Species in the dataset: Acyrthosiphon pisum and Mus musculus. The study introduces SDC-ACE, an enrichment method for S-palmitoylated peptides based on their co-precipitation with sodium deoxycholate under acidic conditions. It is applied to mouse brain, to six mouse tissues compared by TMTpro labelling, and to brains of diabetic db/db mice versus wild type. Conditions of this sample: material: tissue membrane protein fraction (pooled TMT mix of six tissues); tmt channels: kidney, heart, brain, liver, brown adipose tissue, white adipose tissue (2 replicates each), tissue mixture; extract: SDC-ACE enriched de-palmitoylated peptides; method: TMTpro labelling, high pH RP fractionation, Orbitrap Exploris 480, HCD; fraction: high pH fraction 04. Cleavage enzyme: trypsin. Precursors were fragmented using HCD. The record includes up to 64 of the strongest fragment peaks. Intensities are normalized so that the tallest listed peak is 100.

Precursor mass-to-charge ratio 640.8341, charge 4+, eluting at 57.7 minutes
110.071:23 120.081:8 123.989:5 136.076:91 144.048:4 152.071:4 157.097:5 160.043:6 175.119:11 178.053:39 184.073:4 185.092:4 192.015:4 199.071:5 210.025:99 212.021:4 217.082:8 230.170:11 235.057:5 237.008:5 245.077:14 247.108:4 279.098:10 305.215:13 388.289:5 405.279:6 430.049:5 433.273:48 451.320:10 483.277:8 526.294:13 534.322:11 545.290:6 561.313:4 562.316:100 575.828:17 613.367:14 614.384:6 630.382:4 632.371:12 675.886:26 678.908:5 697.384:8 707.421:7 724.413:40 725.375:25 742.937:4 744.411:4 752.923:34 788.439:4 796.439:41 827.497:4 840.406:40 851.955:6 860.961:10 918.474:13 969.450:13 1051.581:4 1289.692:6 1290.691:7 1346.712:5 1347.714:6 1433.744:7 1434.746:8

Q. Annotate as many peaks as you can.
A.
1051.581	y5
526.294	y5 2+
575.828	y6 2+ +V
632.371	y7 2+ +I
675.886	y8 2+ +S
724.413	y9 2+ +P
483.277	y9 3+
752.923	y10 2+ +G
796.439	y11 2+ +S
860.961	y12 2+ +E
918.474	y13 2+ +D
433.273	b1 +[TMTpro]-Q
562.316	b2 +E
725.375	b3 +Y
840.406	b4 +D
969.450	b5 +E
744.411	y10-NH3 2+
851.955	y12-H2O 2+
545.290	b2-NH3
405.279	a1
534.322	a2
697.384	a3
157.097	int(PS-CO)
185.092	int(PS)
199.071	int(ES-H2O)
217.082	int(ES)
245.077	int(DE)
279.098	int(YD)
110.071	imm H
120.081	imm F
136.076	imm Y
305.215	whole tag

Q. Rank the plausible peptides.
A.
1. [TMTpro]-QEYDESGPSIVHRK[TMTpro]C[Carbamidomethyl]F - 99%

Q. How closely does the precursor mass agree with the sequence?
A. Calculated m/z: 640.8332; error: +1.4 ppm.

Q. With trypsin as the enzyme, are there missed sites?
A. Yes, 2; the enzyme did not cut after R13 and K14.